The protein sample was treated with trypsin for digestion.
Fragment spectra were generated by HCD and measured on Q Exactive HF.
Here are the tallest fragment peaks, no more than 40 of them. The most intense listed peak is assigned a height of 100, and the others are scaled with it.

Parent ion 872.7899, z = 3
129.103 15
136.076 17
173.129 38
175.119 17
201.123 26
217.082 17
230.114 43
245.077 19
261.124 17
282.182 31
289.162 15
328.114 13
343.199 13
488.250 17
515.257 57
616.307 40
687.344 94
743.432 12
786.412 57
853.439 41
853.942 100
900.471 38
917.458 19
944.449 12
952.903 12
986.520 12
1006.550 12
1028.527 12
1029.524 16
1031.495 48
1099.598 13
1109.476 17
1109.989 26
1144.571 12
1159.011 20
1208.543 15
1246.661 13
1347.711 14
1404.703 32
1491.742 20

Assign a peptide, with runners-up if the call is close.
TQLSVGGLVNGVSPYINMVATPENR 0.99

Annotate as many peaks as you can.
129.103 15 none
136.076 17 imm. Y
173.129 38 internal LS-CO
175.119 17 y1+
201.123 26 internal LS
217.082 17 none
230.114 43 b2+
245.077 19 none
261.124 17 internal PY
282.182 31 none
289.162 15 y2+
328.114 13 none
343.199 13 b3+
488.250 17 internal PYIN
515.257 57 y4+
616.307 40 y5+
687.344 94 y6+
743.432 12 none
786.412 57 y7+
853.439 41 none
853.942 100 none
900.471 38 none
917.458 19 y8+
944.449 12 none
952.903 12 none
986.520 12 none
1006.550 12 none
1028.527 12 none
1029.524 16 none
1031.495 48 y9+
1099.598 13 none
1109.476 17 none
1109.989 26 none
1144.571 12 y10+
1159.011 20 none
1208.543 15 none
1246.661 13 none
1347.711 14 none
1404.703 32 y12+
1491.742 20 y13+

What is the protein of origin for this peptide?
chitinase (chia.1, Q7ZVF1), residues 93 to 117.

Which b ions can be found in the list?
b2 and b3.